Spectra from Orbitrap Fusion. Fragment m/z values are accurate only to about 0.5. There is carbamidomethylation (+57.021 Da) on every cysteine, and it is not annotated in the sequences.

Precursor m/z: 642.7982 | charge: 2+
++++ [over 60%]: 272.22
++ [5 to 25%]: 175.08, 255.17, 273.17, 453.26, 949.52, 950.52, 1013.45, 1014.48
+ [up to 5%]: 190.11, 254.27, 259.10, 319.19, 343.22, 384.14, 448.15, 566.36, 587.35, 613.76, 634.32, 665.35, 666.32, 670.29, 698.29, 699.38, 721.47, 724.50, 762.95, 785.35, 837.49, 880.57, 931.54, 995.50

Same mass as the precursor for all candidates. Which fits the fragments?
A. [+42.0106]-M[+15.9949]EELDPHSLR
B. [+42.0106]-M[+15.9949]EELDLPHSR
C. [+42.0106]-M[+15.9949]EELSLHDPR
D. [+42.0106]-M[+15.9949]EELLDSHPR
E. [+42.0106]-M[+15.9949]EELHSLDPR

Answer: E ([+42.0106]-M[+15.9949]EELHSLDPR). Counting the matched b and y ions gives 6 for A, 6 for B, 8 for C, 8 for D and 11 for E.

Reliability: 99%
Fragment ions: 175.08 -> y1, 190.11 -> b1, 255.17 -> y2-NH3, 272.22 -> y2, 319.19 -> b2, 448.15 -> b3, 587.35 -> y5, 698.29 -> b5, 699.38 -> b5 13C, 724.50 -> y6, 785.35 -> b6, 949.52 -> y8-NH3, 950.52 -> y8-NH3 13C, 1013.45 -> b8, 1014.48 -> b8 13C